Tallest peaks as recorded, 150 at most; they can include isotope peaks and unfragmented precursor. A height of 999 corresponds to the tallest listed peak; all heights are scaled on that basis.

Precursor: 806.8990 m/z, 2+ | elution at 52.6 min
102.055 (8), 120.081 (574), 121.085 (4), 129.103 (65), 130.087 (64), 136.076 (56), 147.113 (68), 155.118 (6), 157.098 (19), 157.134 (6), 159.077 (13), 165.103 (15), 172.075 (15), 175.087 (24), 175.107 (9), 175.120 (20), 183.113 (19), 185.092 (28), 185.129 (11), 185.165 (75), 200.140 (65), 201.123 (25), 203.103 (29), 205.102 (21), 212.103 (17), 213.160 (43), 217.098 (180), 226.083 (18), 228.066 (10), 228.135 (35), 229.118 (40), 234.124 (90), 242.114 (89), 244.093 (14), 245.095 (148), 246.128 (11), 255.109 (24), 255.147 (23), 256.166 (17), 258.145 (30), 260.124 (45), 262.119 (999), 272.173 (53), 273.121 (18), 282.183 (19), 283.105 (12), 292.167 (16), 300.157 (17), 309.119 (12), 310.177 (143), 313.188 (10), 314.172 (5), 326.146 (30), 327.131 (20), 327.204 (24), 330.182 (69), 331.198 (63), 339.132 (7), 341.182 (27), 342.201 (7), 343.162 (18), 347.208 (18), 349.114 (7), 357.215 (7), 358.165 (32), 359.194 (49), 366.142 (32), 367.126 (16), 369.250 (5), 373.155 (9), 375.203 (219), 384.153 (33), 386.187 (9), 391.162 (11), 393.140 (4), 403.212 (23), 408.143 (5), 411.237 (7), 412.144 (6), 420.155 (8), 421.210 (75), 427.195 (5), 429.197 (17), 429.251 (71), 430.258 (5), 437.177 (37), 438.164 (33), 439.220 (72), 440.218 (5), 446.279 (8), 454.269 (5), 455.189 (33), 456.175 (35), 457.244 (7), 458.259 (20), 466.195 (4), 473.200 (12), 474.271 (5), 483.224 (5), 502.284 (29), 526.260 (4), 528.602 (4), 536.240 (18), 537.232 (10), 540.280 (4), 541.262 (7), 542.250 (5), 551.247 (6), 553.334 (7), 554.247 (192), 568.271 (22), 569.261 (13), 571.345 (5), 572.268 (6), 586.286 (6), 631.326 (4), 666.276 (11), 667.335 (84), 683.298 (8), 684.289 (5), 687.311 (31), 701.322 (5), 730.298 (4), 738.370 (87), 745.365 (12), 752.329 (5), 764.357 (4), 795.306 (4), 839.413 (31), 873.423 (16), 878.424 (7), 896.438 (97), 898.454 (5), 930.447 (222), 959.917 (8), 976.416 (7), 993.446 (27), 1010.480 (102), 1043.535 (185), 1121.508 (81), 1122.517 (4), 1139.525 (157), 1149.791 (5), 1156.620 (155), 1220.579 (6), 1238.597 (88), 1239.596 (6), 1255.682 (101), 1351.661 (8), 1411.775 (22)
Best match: FNLVENGTAIDEYK
Chance of being right: 99%
Modifications: none | Monoisotopic mass: 1611.7781 Da | Precursor error: +3.3 ppm | Matched intensity: 63%
Peak labels: 102.055: immonium E, 120.081: immonium F, 121.085: immonium F 13C, 129.103: y1-H2O, 130.087: y1-NH3, 136.076: immonium Y, 147.113: y1, 157.134: internal AI-CO, 159.077: internal GT, 185.129: internal AI, 185.165: internal LV-CO, 200.140: internal NL-CO, 201.123: internal VE-CO, 213.160: internal LV, 226.083: internal EN-H2O, 228.135: internal NL, 229.118: internal VE, 234.124: a2, 244.093: internal EN, 245.095: b2-NH3, 255.109: internal NGT-H2O, 262.119: b2, 273.121: internal NGT, 292.167: y2-H2O, 300.157: internal AID, 310.177: y2, 327.204: internal NLV, 342.201: internal LVE, 343.162: internal VEN, 347.208: a3, 358.165: internal IDE, 375.203: b3, 408.143: internal DEY, 421.210: y3-H2O, 429.197: internal AIDE, 439.220: y3, 446.279: a4, 457.244: b4-NH3, 474.271: b4, 536.240: y4-H2O, 554.247: y4, 586.286: b5-NH3, 667.335: y5, 738.370: y6, 839.413: y7, 878.424: y8-H2O, 896.438: y8, 1010.480: y9, 1121.508: y10-H2O, 1122.517: y10-H2O 13C, 1139.525: y10, 1220.579: y11-H2O, 1238.597: y11, 1239.596: y11 13C
Likely interfering peptide: TTGVVILGQNEVMPR (2+, m/z 807.44): 175.120: y1, 203.103: b2, 260.124: b3, 272.173: y2, 359.194: b4, 403.212: y3, 458.259: b5, 502.284: y4, 571.345: b6, 631.326: y5, 745.365: y6, 873.423: y7, 930.447: y8, 1043.535: y9, 1156.620: y10, 1255.682: y11, 1411.775: y13

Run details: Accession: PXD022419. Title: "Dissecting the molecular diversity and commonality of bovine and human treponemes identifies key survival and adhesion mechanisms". Recorded for this sample: material: cell pellet. The sample was digested using trypsin. Acquired on Q Exactive.